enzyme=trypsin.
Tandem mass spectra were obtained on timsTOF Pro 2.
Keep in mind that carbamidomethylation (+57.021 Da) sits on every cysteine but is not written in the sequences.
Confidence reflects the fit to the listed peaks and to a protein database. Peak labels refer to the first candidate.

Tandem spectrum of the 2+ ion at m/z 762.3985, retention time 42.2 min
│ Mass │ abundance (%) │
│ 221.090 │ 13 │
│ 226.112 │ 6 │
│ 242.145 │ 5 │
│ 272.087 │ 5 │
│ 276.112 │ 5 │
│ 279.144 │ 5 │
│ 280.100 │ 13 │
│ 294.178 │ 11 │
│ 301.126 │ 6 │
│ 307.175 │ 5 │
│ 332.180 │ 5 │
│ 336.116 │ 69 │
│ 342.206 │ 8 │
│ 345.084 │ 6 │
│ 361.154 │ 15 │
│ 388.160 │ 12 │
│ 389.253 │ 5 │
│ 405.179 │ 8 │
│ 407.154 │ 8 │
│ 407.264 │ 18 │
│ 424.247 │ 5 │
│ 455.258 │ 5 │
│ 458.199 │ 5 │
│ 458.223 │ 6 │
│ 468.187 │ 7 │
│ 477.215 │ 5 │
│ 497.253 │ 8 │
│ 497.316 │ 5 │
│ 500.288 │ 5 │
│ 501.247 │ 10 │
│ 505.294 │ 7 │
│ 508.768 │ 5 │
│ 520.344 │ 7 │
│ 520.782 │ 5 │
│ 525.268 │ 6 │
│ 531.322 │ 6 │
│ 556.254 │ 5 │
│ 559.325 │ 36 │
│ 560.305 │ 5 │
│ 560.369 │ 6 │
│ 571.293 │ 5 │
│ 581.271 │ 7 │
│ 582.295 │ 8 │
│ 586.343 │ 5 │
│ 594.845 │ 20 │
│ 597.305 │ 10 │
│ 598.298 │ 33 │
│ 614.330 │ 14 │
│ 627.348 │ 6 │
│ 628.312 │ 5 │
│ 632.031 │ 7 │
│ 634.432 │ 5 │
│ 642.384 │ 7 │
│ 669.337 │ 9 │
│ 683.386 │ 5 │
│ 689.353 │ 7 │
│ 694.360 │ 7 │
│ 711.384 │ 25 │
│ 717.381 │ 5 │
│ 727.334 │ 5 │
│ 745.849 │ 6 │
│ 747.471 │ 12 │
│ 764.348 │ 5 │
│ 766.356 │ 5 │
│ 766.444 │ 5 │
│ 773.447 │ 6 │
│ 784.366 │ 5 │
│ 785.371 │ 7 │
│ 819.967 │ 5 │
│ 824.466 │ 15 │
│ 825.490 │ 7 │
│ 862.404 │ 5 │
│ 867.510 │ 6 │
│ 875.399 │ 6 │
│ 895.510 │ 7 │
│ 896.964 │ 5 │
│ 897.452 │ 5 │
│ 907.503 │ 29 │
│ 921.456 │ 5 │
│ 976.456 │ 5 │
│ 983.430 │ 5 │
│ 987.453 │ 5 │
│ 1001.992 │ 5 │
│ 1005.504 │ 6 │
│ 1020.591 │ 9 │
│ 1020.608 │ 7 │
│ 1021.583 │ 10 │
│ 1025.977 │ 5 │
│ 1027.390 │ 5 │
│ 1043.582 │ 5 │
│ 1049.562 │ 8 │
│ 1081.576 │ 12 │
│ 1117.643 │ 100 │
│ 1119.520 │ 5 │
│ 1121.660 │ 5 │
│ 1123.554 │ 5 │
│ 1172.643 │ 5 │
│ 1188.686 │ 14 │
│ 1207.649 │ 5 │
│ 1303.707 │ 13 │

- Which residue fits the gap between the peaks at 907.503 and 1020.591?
  The match is leucine or isoleucine (L/I): gap 113.088, residue mass 113.084.

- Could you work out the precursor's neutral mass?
  1522.782 Da, calculated as (m/z − 1.00728) × 2.

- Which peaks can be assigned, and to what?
  b2 = 221.090; y2 = 294.178; b3 = 336.116; int(LCN) = 388.160; y3-H2O = 389.253; b4 = 407.154; y3 = 407.264; int(LCNL) = 501.247; y4 = 520.344; y9++ = 559.325; y10++ = 594.845; int(PLCNL) = 598.298; int(PLCNLI) = 711.384; y6 = 747.471; y7 = 907.503; y8 = 1020.591; y9 = 1117.643; y10 = 1188.686; y11 = 1303.707

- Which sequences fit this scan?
  GYDAPLCNLILFK, 99%

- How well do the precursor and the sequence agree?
  The calculated value is m/z 762.4000, and the resulting error is -1.9 ppm.

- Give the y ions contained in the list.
  y2, y3, y4, y6, y7, y8, y9, y10 and y11.

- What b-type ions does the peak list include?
  b2, b3 and b4.

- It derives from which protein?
  Long-chain-fatty-acid--CoA ligase 4 (Acsl4, Q9QUJ7), residues 414 to 426.